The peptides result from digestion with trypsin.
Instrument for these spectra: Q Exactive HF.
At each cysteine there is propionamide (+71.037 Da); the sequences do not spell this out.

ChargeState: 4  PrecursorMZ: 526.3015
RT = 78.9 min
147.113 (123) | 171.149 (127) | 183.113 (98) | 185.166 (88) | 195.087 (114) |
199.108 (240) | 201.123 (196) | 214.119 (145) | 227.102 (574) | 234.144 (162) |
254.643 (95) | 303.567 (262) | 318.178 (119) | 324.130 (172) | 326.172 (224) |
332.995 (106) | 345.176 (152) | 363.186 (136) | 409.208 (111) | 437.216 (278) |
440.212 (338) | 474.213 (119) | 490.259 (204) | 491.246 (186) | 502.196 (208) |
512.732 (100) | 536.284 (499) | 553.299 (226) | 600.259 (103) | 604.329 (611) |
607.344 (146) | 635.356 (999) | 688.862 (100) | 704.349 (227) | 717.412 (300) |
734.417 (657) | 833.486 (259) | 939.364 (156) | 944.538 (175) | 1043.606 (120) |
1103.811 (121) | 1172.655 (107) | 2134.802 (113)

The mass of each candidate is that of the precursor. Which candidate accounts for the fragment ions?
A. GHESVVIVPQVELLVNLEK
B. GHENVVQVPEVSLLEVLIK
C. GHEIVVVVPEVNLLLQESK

C, i.e. GHEIVVVVPEVNLLLQESK. Tally of matched b and y ions: 3 for A, 3 for B and 17 for C.

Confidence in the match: very high
What each peak is: y1 +K = 147.11 | y2 +S = 234.14 | y3 +E = 363.19 | y4 +Q = 491.25 | y5 +L = 604.33 | y6 +L = 717.41 | y8 +NL = 944.54 | y9 +V = 1043.61 | y10 +E = 1172.66 | b2 +GH = 195.09 | b3 +E = 324.13 | b4 +I = 437.22 | b5 +V = 536.28 | b6 +V = 635.36 | b6^2 = 318.18 | b7 +V = 734.42 | b8 +V = 833.49 | y3-H2O = 345.18 | y4-NH3 = 474.21 | int PE-CO = 199.11 | int VN = 214.12 | int PE = 227.10 | int VPE = 326.17 | int PEVN = 440.21 | int PEVNL = 553.30